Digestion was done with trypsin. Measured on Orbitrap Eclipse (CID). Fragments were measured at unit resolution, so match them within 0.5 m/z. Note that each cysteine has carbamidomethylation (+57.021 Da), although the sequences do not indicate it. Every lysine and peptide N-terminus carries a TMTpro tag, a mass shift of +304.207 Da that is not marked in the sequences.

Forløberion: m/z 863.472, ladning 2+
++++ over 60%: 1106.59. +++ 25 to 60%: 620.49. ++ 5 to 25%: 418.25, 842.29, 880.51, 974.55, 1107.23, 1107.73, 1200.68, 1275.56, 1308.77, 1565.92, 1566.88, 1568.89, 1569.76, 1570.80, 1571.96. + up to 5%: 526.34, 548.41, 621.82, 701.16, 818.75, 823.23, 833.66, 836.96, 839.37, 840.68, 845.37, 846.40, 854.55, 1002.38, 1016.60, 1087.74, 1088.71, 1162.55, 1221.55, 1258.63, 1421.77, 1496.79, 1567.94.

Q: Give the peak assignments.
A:
- 526.34: y4
- 880.51: y8
- 1106.59: y10
- 1221.55: y11
- 1308.77: y12
- 418.25: b1
- 620.49: b3
- 974.55: b7
- 1087.74: b8
- 1200.68: b9
- 1088.71: y10-H2O
- 854.55: parent-H2O++

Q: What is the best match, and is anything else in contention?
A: LSDPEGAIIYTSR
Conf.: confident

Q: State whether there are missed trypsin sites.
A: None present.